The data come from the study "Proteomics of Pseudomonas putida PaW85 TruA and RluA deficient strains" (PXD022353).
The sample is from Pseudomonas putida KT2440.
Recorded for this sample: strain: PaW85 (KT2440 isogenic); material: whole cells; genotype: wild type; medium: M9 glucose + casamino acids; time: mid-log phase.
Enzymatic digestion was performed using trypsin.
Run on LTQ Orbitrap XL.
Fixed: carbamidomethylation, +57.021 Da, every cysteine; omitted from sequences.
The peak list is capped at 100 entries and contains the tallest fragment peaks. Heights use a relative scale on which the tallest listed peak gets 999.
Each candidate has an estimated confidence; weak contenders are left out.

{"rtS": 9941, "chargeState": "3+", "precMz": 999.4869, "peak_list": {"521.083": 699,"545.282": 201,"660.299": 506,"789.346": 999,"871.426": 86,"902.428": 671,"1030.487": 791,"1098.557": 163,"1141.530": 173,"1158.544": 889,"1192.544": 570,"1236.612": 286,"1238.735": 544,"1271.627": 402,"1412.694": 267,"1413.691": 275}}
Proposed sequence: SISQQAQQQVADGQQQLQQLEDNQQR
ID confidence: 0.90
Share of listed intensity explained: 63%; Bonds covered: 9 of 25; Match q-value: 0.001; From protein: Nuclease SbcCD subunit C (sbcC, Q88LB1); Stretches of unproven order: S1-Q8, Q9-V10, A11-Q16, N23-R26
Ions assigned: 545.282 -> y4+, 660.299 -> y5+, 789.346 -> y6+, 902.428 -> y7+, 1030.487 -> y8+, 1158.544 -> y9+, 1271.627 -> y10+, 871.426 -> b8+, 1098.557 -> b10+